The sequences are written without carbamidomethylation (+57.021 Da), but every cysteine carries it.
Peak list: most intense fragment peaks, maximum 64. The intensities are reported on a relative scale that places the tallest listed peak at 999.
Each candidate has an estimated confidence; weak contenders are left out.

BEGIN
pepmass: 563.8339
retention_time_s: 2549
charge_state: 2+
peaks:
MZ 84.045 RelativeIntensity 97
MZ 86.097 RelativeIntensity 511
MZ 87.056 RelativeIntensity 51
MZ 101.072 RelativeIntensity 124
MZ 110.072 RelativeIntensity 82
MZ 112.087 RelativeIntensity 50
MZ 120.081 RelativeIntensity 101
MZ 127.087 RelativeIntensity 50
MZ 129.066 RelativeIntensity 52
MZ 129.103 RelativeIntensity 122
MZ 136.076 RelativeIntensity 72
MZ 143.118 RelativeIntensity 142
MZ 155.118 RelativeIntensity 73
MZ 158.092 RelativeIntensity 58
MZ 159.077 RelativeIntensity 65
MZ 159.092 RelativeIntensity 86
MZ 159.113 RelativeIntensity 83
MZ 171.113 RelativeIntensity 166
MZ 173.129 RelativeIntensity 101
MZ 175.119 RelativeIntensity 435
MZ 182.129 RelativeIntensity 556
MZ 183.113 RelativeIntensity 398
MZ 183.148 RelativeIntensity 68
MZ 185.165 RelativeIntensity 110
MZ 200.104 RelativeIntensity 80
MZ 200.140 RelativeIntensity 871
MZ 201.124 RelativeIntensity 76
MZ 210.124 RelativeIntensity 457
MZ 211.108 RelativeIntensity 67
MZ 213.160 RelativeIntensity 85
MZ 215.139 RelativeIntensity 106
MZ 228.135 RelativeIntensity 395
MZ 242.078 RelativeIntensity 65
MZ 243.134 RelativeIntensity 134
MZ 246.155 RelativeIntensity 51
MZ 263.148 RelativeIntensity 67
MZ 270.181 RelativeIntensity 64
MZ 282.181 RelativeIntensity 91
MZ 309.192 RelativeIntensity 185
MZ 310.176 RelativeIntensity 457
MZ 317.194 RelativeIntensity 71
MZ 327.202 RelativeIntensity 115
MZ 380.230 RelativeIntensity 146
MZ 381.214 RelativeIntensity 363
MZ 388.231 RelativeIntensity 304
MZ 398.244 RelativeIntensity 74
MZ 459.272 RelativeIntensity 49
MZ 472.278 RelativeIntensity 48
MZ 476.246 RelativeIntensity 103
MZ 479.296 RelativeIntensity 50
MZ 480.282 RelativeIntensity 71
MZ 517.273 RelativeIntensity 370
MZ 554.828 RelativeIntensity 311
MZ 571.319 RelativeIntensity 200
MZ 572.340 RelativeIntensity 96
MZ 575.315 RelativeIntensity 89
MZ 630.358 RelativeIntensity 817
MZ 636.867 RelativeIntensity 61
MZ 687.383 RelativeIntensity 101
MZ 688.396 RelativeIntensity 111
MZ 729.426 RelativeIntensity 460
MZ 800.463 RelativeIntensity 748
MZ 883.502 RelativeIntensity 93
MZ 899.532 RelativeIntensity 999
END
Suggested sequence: QVVAVLEAAAR - 99%
Modifications: none; Calculated mass: 1125.6506 Da; Mass error: +2.3 ppm; Explained intensity: 74%; Taxon: Frankia alni; Precursor neutral mass: 1125.653 Da; Order taken from the database: Q1-V2
Assigned peaks:
- y1 +R, 175.119
- y2 +A, 246.155
- y3 +A, 317.194
- y4 +A, 388.231
- y5 +E, 517.273
- y6 +L, 630.358
- y7 +V, 729.426
- y8 +A, 800.463
- y9 +V, 899.532
- b2 +QV, 228.135
- b3 +V, 327.202
- b4 +A, 398.244
- y1-NH3, 158.092
- b2-H2O, 210.124
- b2-NH3, 211.108
- b3-H2O, 309.192
- b3-NH3, 310.176
- b4-H2O, 380.230
- b4-NH3, 381.214
- b5-H2O, 479.296
- b5-NH3, 480.282
- a1, 101.072
- a2, 200.140
- p-H2O^2+, 554.828
- internal VA-CO, 143.118
- internal VA, 171.113
- internal VL-CO, 185.165
- internal VL, 213.160
- internal LE-CO, 215.139
- internal LE, 243.134
- internal VVA, 270.181
- immonium E-H2O, 84.045
- immonium L/I, 86.097
- immonium R-NH3, 112.087

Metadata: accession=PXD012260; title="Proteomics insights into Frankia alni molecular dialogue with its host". The sample material stems from Frankia alni ACN14a. Conditions of this sample: strain: ACN14a. The peptides result from digestion with trypsin. What were the spectra measured on? Q Exactive.